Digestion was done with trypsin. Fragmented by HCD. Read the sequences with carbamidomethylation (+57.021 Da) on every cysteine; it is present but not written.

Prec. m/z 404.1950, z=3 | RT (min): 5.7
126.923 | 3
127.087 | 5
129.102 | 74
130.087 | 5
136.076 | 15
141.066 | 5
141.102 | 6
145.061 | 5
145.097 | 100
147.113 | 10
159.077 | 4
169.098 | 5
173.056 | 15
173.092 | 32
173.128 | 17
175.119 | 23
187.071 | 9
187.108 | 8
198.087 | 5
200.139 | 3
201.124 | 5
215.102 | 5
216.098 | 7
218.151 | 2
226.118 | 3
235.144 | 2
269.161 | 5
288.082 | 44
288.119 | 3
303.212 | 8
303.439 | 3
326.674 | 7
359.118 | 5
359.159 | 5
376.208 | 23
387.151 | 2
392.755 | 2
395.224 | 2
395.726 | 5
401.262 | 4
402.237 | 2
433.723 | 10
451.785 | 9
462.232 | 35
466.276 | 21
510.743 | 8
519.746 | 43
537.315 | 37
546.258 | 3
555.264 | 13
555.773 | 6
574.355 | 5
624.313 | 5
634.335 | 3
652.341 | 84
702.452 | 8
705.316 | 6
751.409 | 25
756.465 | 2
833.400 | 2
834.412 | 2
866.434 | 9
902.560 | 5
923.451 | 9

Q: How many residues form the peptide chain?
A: A total of 11 residues.

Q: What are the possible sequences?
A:
1. TADGDVDAYKR: 0.99

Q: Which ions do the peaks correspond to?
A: y1 +R at 175.119, y2 +K at 303.212, y3 +Y at 466.276, y4 +A at 537.315, y4(2+) at 269.161, y5 +D at 652.341, y5(2+) at 326.674, y6 +V at 751.409, y6(2+) at 376.208, y7 +D at 866.434, y7(2+) at 433.723, y8 +G at 923.451, y8(2+) at 462.232, y9(2+) +D at 519.746, y10(2+) +A at 555.264, b2 +TA at 173.092, b3 +D at 288.119, y5-18 at 634.335, y9-18(2+) at 510.743, y10-18(2+) at 546.258, a2 at 145.097, internal DG-28 at 145.061, internal AD-28 at 159.077, internal DG at 173.056, internal AD at 187.071, internal DV-28 at 187.108, internal DV at 215.102, internal DGD at 288.082, internal ADGD at 359.118, internal DGDV at 387.151, immonium Y at 136.076

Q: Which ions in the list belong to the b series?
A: b2 and b3.

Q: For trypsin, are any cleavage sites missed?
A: 1; cleavage was missed after K10.

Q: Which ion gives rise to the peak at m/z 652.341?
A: The peak at m/z 652.341 is assigned to y5, which represents the last 5 residues (DAYKR), charge 1+.